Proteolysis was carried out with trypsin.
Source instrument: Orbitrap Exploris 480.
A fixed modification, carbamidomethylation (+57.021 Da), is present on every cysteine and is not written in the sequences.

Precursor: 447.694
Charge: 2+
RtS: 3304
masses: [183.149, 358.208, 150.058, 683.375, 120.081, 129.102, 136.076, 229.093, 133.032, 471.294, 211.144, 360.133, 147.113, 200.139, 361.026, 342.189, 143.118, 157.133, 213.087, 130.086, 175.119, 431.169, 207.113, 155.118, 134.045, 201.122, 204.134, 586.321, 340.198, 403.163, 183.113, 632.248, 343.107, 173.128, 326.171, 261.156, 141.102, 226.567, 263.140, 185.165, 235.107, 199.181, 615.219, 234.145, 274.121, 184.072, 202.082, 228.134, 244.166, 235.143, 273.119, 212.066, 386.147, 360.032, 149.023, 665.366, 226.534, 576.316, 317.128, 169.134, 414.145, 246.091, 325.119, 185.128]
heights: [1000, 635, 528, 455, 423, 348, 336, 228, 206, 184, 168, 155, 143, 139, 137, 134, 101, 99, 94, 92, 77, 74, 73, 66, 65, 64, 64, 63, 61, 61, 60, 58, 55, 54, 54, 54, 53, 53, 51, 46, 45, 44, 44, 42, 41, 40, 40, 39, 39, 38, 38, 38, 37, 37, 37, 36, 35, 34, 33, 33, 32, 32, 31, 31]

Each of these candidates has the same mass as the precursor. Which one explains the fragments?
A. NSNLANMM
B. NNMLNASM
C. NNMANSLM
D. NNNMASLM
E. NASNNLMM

C, peptide NNMANSLM. b and y ions that find a matching peak: 2 for A, 3 for B, 6 for C, 4 for D and 2 for E.

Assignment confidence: secure, 98%
Peak labels: 150.058: y1+ | 263.140: y2+ | 229.093: b2+ | 360.133: b3+ | 431.169: b4+ | 632.248: b6+ | 212.066: b2-NH3+ | 343.107: b3-NH3+ | 414.145: b4-NH3+ | 615.219: b6-NH3+